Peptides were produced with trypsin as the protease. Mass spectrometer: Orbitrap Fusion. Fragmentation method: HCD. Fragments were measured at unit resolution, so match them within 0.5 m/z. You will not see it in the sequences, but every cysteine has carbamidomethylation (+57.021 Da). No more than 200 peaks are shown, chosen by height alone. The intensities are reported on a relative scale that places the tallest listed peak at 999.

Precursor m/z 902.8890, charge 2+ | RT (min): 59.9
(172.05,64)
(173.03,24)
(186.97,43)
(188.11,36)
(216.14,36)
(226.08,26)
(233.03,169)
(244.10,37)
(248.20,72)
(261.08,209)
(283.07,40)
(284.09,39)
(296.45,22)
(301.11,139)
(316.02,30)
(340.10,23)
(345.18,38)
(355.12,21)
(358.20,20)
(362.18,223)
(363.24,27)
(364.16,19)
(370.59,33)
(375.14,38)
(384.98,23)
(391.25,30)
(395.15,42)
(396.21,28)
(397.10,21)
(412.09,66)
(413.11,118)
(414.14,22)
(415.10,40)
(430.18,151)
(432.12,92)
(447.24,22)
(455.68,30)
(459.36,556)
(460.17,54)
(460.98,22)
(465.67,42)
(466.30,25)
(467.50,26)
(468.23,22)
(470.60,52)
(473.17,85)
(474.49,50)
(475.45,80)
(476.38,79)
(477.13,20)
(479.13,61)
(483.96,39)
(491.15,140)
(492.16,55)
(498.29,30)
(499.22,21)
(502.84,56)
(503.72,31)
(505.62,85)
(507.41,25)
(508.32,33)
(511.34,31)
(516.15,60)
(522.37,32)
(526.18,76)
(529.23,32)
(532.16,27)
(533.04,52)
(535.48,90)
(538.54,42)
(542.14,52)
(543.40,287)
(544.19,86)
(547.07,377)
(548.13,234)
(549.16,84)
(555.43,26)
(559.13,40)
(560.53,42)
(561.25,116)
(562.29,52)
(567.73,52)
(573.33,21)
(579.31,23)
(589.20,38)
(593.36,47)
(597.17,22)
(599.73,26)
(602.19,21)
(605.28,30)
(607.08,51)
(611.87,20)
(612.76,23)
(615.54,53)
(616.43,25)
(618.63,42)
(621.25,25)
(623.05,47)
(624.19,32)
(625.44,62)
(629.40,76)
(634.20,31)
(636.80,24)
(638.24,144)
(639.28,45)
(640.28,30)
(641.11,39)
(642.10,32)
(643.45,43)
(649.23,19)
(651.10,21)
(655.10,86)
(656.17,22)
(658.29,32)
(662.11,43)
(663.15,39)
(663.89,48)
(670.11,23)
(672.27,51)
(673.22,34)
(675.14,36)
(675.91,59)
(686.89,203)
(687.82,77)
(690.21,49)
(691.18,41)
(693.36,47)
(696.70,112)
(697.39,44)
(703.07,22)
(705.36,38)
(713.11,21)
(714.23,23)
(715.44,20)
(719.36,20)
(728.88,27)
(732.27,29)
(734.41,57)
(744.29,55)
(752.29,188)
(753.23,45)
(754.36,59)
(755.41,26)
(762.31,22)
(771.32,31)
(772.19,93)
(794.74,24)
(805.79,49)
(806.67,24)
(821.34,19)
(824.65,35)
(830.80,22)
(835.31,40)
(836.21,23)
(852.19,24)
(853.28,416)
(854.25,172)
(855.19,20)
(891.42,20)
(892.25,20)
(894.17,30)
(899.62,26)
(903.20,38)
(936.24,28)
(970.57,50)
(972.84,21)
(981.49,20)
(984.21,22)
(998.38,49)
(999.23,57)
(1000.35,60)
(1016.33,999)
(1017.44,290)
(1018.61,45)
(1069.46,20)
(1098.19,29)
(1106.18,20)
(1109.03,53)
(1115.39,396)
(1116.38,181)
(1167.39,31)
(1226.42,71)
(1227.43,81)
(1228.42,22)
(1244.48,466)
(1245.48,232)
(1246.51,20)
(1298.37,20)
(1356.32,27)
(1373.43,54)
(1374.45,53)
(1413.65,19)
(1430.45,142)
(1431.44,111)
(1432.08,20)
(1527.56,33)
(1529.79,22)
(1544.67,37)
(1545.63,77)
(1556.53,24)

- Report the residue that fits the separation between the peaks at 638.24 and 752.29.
  The observed gap, 114.05, agrees with the residue mass of asparagine (N), 114.04.

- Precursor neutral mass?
  First m/z − 1.00728, then × 2: 1803.763 Da.

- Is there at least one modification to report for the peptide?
  No reportable modification.

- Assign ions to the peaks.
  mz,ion
362.18,y3 +NTK
491.15,y4 +E
638.24,y5 +F
752.29,y6 +N
853.28,y7 +T
1016.33,y8 +Y
1115.39,y9 +V
1244.48,y10 +E
1430.45,y12 +GE
1544.67,y13 +N
261.08,b2 +ME
375.14,b3 +N
432.12,b4 +G
561.25,b5 +E
690.21,b6 +E
1167.39,b10
473.17,y4-H2O
835.31,y7-H2O
998.38,y8-H2O
1227.43,y10-NH3
1527.56,y13-NH3
415.10,b4-NH3
772.19,b7-NH3
233.03,a2
662.11,a6
363.24,y3 13C
492.16,y4 13C
562.29,b5 13C
639.28,y5 13C
753.23,y6 13C
854.25,y7 13C
1017.44,y8 13C
1116.38,y9 13C
1228.42,y10-NH3 13C
1245.48,y10 13C
1431.44,y12 13C

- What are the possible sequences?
  MENGEEVYTNFENTK, probability 0.99

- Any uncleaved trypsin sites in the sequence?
  None.